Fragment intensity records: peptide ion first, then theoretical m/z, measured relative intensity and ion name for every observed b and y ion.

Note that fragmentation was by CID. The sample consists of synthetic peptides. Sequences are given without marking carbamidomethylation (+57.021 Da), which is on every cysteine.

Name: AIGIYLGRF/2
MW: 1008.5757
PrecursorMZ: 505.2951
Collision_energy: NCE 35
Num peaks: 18
166.086 50 y(1)
185.128 160 b(2)
242.150 140 b(3)
322.187 50 y(2)
328.182 60 y(5)++
355.234 390 b(4)
379.209 390 y(3)
413.235 60 y(7)++
422.756 280 b(8)++
469.777 90 y(8)++
492.293 350 y(4)
518.297 130 b(5)
631.381 390 b(6)
655.356 999 y(5)
688.403 30 b(7)
768.440 60 y(6)
825.462 599 y(7)
844.504 170 b(8)

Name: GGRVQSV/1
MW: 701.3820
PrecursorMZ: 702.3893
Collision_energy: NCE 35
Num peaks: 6
271.151 768 b(3)
333.177 230 y(3)
370.220 307 b(4)
498.278 615 b(5)
585.310 999 b(6)
588.346 307 y(5)

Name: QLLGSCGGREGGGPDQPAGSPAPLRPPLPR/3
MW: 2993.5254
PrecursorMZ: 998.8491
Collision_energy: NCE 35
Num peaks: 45
473.303 10 y(8)++
482.309 10 y(4)
557.348 40 y(10)++
558.267 10 b(11)++
579.361 100 y(5)
600.864 20 y(11)++
629.375 30 y(12)++
663.815 20 b(14)++
664.893 20 y(13)++
713.420 100 y(14)++
773.361 30 b(8)
777.449 999 y(15)++
785.357 20 b(16)++
869.402 30 b(18)++
883.489 30 y(17)++
912.000 60 y(18)++
929.462 50 b(9)
940.510 30 y(19)++
941.429 60 b(20)++
945.599 50 y(8)
969.021 80 y(20)++
989.955 30 b(21)++
1016.636 10 y(9)
1033.542 30 y(21)++
1058.505 40 b(10)
1074.000 20 b(23)++
1111.593 30 y(22)++
1113.689 40 y(10)
1115.526 10 b(11)
1130.542 20 b(24)++
1140.104 10 y(23)++
1172.548 20 b(12)
1200.721 50 y(11)
1208.593 50 b(25)++
1229.569 30 b(13)
1257.743 30 y(12)
1292.146 30 y(26)++
1326.622 10 b(14)
1328.780 10 y(13)
1377.199 30 y(28)++
1410.714 30 b(29)++
1425.833 160 y(14)
1441.649 300 b(15)
1553.891 30 y(15)
1569.707 20 b(16)

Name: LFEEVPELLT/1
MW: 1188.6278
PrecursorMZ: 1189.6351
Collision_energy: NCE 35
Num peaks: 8
519.245 10 b(4)
572.329 490 y(5)
618.313 80 b(5)
671.397 30 y(6)
844.409 90 b(7)
929.483 60 y(8)
957.493 519 b(8)
1070.577 999 b(9)

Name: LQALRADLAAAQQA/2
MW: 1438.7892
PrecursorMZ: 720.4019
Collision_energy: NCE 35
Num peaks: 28
218.114 60 y(2)
242.150 20 b(2)
313.187 20 b(3)
346.172 80 y(3)
417.209 150 y(4)
426.271 10 b(4)
476.782 20 b(9)++
488.246 190 y(5)
512.301 70 b(10)++
547.819 120 b(11)++
559.283 160 y(6)
582.372 80 b(5)
611.849 320 b(12)++
653.409 80 b(6)
663.860 40 y(13)++
672.367 70 y(7)
675.878 999 b(13)++
768.436 130 b(7)
787.394 20 y(8)
858.432 40 y(9)
881.520 380 b(8)
952.557 639 b(9)
1014.533 50 y(10)
1023.595 709 b(10)
1094.632 450 b(11)
1127.617 20 y(11)
1198.654 60 y(12)
1222.690 380 b(12)

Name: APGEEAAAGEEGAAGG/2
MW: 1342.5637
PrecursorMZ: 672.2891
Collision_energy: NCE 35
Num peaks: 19
204.098 100 y(3)
332.156 100 y(5)
461.199 400 y(6)
484.204 100 b(5)
555.241 400 b(6)
590.242 350 y(7)
626.278 900 b(7)
647.263 900 y(8)
697.315 999 b(8)
718.300 650 y(9)
754.337 200 b(9)
789.337 350 y(10)
860.374 150 y(11)
883.379 600 b(10)
989.417 150 y(12)
1012.422 300 b(11)
1069.443 100 b(12)
1140.480 800 b(13)
1211.517 150 b(14)

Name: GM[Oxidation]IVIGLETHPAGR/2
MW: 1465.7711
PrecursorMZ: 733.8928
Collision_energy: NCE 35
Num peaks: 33
232.140 10 y(2)
303.178 30 y(3)
318.148 190 b(3)
384.193 20 y(7)++
400.230 519 y(4)
417.217 170 b(4)
440.735 40 y(8)++
469.246 40 y(9)++
525.788 120 y(10)++
530.301 180 b(5)
534.281 30 b(10)++
537.289 260 y(5)
575.322 370 y(11)++
582.808 40 b(11)++
587.322 160 b(6)
618.326 80 b(12)++
631.864 180 y(12)++
638.337 270 y(6)
646.837 30 b(13)++
700.406 150 b(7)
705.382 300 y(13)++
767.379 340 y(7)
829.449 90 b(8)
880.464 190 y(8)
930.496 70 b(9)
937.485 999 y(9)
1050.569 599 y(10)
1067.555 360 b(10)
1149.637 130 y(11)
1164.608 30 b(11)
1235.645 40 b(12)
1262.722 40 y(12)
1292.667 40 b(13)

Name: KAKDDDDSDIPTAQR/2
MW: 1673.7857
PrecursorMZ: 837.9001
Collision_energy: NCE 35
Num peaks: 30
303.178 10 y(2)
328.234 60 b(3)
374.215 20 y(3)
443.261 40 b(4)
475.262 30 y(4)
558.288 110 b(5)
559.260 30 y(10)++
572.315 889 y(5)
673.315 250 b(6)
674.287 50 y(12)++
685.399 999 y(6)
686.815 10 b(13)++
738.334 410 y(13)++
773.853 569 y(14)++
788.342 310 b(7)
800.426 70 y(7)
875.374 40 b(8)
887.458 430 y(8)
990.401 589 b(9)
1002.485 390 y(9)
1103.485 609 b(10)
1117.512 280 y(10)
1200.538 10 b(11)
1232.539 260 y(11)
1301.586 20 b(12)
1347.566 230 y(12)
1372.623 40 b(13)
1475.661 20 y(13)
1500.681 40 b(14)
1546.698 20 y(14)

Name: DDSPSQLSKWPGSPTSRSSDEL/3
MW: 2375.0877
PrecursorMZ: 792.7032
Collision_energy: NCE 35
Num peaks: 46
231.061 20 b(2)
318.093 40 b(3)
376.171 10 y(3)
397.188 20 y(7)++
415.146 20 b(4)
463.203 20 y(4)
479.727 20 b(9)++
496.238 170 y(9)++
502.178 20 b(5)
539.754 40 y(10)++
550.235 30 y(5)
568.265 20 y(11)++
572.767 130 b(10)++
616.791 999 y(12)++
621.293 100 b(11)++
630.237 60 b(6)
649.804 90 b(12)++
693.320 350 b(13)++
706.337 50 y(6)
709.831 509 y(13)++
741.847 20 b(14)++
743.321 390 b(7)
773.878 290 y(14)++
817.394 440 y(15)++
830.353 60 b(8)
835.886 20 b(16)++
873.936 320 y(16)++
894.416 40 y(8)
913.937 110 b(17)++
937.966 40 y(17)++
957.453 60 b(18)++
958.448 170 b(9)
981.482 80 y(18)++
991.469 440 y(9)
1000.969 80 b(19)++
1030.008 450 y(19)++
1058.483 120 b(20)++
1073.524 70 y(20)++
1078.501 60 y(10)
1123.004 290 b(21)++
1131.038 10 y(21)++
1135.523 90 y(11)
1144.527 390 b(10)
1232.575 210 y(12)
1298.601 20 b(12)
1385.633 40 b(13)

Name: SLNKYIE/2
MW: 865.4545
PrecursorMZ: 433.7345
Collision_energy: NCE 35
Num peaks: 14
148.060 320 y(1)
201.123 300 b(2)
261.145 90 y(2)
303.666 10 b(5)++
315.166 20 b(3)
333.676 10 y(5)++
360.208 70 b(6)++
390.219 40 y(6)++
424.208 340 y(3)
443.261 40 b(4)
552.303 60 y(4)
606.325 130 b(5)
666.346 999 y(5)
719.409 899 b(6)

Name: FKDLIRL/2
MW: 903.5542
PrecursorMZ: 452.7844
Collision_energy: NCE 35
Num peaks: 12
132.102 40 y(1)
276.171 200 b(2)
288.203 40 y(2)
379.250 200 y(6)++
387.237 500 b(6)++
391.198 180 b(3)
401.287 420 y(3)
504.282 80 b(4)
514.371 340 y(4)
629.398 999 y(5)
757.493 40 y(6)
773.467 140 b(6)

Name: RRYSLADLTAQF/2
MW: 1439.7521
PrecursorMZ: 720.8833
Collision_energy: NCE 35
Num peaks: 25
294.145 60 y(2)
313.210 100 b(2)
365.182 30 y(3)
374.217 40 b(6)++
431.730 579 b(7)++
466.230 190 y(4)
476.273 30 b(3)
488.272 50 b(8)++
538.796 180 b(9)++
563.305 40 b(4)
574.315 160 b(10)++
579.314 220 y(5)
638.344 999 b(11)++
642.833 50 y(11)++
676.389 80 b(5)
694.341 130 y(6)
747.426 20 b(6)
765.378 40 y(7)
862.453 579 b(7)
878.462 30 y(8)
975.537 569 b(8)
1076.585 10 b(9)
1128.557 70 y(10)
1147.622 30 b(10)
1275.680 20 b(11)

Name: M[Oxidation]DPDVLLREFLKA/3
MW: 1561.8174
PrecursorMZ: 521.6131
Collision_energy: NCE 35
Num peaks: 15
263.070 143 b(2)
382.227 18 y(6)++
438.769 36 y(7)++
475.149 36 b(4)
478.302 36 y(4)
495.311 143 y(8)++
544.845 143 y(9)++
574.218 18 b(5)
602.358 125 y(10)++
607.345 18 y(5)
616.803 36 b(10)++
650.885 999 y(11)++
673.345 54 b(11)++
708.398 89 y(12)++
737.392 54 b(12)++